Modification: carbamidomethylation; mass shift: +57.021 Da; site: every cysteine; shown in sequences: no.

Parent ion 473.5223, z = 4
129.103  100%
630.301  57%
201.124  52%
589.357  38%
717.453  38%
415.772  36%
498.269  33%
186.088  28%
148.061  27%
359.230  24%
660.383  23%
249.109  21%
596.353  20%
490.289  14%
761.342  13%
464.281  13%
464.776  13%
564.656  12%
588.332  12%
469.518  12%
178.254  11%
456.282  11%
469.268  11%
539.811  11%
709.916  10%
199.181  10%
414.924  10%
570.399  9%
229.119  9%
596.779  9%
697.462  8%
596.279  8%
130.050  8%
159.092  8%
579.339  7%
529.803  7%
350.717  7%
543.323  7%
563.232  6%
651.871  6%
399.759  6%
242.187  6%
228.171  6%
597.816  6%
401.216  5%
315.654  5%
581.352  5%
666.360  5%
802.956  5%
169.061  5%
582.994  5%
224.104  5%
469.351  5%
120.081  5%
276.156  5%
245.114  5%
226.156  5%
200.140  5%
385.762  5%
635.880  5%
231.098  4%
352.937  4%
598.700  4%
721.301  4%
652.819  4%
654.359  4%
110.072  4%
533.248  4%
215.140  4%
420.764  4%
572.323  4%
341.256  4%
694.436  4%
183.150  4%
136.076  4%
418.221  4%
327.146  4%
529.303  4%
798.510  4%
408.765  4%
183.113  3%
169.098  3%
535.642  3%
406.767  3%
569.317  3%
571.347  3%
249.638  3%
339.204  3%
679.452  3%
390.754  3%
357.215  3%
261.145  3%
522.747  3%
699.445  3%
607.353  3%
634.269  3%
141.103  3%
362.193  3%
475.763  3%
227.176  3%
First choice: KGTWVQLKRQPAPPRE [very strong, 99%]
PTMs: none; Formula: C85H139N27O22; Calculated monoisotopic mass: 1890.0588 Da; Mass error: +0.7 ppm; Species: Homo sapiens
Fragment assignments: 148.061: y1+, 401.216: y3+, 498.269: y4+, 249.638: y4++, 666.360: y6+, 475.763: y8++, 539.811: y9++, 596.353: y10++, 660.383: y11++, 709.916: y12++, 802.956: y13++, 535.642: y13+++, 588.332: y15+++, 572.323: b5+, 130.050: y1-H2O+, 651.871: y11-NH3++, 169.098: b2-NH3+, 469.268: precursor-NH3++++, 159.092: Imm-W, 469.518: precursor-NH3++++ M+1

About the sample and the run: Species of origin: Homo sapiens. The sample: material: cell lysate affinity pull-down; extract: anti-HA pull-down. Proteolysis: Glu-C. Fragmentation was carried out by HCD, with Orbitrap Fusion Lumos as the instrument.